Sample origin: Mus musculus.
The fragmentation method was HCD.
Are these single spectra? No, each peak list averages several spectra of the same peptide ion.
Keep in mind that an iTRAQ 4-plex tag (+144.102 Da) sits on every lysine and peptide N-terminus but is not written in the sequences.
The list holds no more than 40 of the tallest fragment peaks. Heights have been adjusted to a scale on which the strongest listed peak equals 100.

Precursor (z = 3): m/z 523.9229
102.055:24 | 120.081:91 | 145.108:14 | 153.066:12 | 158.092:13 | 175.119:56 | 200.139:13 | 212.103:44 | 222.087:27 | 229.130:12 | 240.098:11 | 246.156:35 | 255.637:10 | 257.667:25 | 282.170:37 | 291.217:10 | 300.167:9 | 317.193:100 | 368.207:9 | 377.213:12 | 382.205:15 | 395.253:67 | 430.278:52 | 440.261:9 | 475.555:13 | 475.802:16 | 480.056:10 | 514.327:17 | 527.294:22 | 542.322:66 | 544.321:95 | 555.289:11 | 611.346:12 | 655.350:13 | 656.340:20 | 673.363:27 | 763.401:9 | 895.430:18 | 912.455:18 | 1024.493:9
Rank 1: HLFSS(+79.97)TENLAAR (40%); or HLFS(+79.97)STENLAAR (40%); or HLFSST(+79.97)ENLAAR (15%)
The peaks do not settle the modification site.
Protein: Rab11 family-interacting protein 1 (Rab11fip1, Q9D620)
Fragment annotation (top candidate): imm. E at 102.06, imm. F at 120.08, intact tag at 145.11, y1-17 at 158.09, y1 at 175.12, y2-17 at 229.13, y2 at 246.16, b1 at 282.17, y3-17 at 300.17, y3 at 317.19, b2 at 395.25, y4 at 430.28, a3 at 514.33, y5-17 at 527.29, b3 at 542.32, y5 at 544.32, b4-18 at 611.35, y6-18 at 655.35, y6-17 at 656.34, y6 at 673.36